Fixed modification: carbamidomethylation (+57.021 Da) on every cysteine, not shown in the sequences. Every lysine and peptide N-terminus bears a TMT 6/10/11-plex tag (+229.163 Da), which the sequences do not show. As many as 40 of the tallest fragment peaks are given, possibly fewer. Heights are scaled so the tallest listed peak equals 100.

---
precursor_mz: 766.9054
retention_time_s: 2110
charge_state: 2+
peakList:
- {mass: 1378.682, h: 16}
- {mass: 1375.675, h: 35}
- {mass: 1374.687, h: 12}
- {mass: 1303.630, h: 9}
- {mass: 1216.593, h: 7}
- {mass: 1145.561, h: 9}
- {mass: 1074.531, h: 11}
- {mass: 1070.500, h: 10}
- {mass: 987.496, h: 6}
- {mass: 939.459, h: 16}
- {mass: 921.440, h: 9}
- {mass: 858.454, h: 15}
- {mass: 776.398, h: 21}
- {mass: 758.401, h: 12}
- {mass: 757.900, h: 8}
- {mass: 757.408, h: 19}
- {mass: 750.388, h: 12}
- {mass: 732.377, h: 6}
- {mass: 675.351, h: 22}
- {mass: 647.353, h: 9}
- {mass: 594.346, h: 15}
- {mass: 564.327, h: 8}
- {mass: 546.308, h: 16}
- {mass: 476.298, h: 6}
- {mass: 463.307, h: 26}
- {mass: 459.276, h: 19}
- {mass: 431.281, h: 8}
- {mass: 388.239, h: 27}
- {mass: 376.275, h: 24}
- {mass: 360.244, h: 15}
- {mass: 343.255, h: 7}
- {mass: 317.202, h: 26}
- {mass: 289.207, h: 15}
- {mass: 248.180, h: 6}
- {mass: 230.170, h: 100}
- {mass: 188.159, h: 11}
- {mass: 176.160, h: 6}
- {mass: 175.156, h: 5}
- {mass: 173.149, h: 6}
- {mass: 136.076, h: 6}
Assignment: SAASETYMSK
Estimated probability: 0.99
Formula: C60[13C]8H111N13[15N]2O22S
Monoisotopic mass: 1531.7958 Da
Error: +0.3 ppm
Cleavages seen: 9 of 9
Residues the ladder does not order: none
Fragment annotation: 136.076 [imm. Y], 230.170 [cleaved tag], 289.207 [a1], 317.202 [b1], 360.244 [a2], 376.275 [y1], 388.239 [b2], 431.281 [a3], 459.276 [b3], 463.307 [y2], 546.308 [b4], 594.346 [y3], 647.353 [a5], 675.351 [b5], 757.408 [y4], 757.900 [prec-18^2], 758.401 [prec-18^2 iso1], 776.398 [b6], 858.454 [y5], 921.440 [b7-18], 939.459 [b7], 987.496 [y6], 1070.500 [b8], 1074.531 [y7], 1145.561 [y8], 1216.593 [y9]

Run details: Organisms in this study: Homo sapiens and Mus musculus. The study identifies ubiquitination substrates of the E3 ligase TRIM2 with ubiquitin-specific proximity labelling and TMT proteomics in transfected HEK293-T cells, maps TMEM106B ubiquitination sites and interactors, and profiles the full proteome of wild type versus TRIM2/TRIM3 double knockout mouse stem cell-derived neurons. The sample: method: TMT isobaric labelling, high pH reversed-phase fractionation, nanoLC-MS/MS DDA; fraction: fraction 11. The enzyme used for digestion was trypsin. These are HCD spectra.